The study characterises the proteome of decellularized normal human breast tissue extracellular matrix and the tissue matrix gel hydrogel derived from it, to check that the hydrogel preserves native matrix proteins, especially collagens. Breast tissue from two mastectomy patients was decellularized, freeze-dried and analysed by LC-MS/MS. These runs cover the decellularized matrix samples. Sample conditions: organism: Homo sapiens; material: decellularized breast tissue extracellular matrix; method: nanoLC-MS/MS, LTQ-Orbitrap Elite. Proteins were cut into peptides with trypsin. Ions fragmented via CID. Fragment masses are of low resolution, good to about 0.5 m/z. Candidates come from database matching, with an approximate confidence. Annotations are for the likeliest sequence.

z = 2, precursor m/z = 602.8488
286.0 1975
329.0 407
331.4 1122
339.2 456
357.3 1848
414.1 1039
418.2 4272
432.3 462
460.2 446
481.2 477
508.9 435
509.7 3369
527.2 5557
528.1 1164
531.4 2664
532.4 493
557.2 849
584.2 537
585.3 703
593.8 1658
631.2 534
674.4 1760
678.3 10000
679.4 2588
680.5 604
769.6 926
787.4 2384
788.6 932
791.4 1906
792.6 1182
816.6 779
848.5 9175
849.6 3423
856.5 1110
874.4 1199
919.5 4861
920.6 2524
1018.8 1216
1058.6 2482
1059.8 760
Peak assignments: {"y4": 418.2, "y5 +L": 531.4, "y6 +F": 678.3, "y7 +I": 791.4, "y8 +G": 848.5, "y9 +A": 919.5, "y9^2": 460.2, "y10 +V": 1018.8, "y10^2": 509.7, "b3 +ADV": 286.0, "b4 +A": 357.3, "b5 +G": 414.1, "b6 +I": 527.2, "b7 +F": 674.4, "b8 +L": 787.4, "b9 +S": 874.4, "b11 +AL": 1058.6, "b4-18": 339.2, "b8-18": 769.6, "b9-18": 856.5, "a4": 329.0, "precursor-18^2": 593.8, "b6 M+1": 528.1, "y5 M+1": 532.4, "y6 M+1": 679.4, "b8 M+1": 788.6, "y7 M+1": 792.6, "y8 M+1": 849.6, "y9 M+1": 920.6, "b11 M+1": 1059.8}
Possible sequences:
  ADVAGIFLSALK	0.99
PTMs: none; Error: -2.7 ppm; Share of listed intensity explained: 92%; Backbone bonds with an ion: 9 of 11; Observed mass: 1203.683 Da; Order not fixed by the main ion series: A1-D2, A10-L11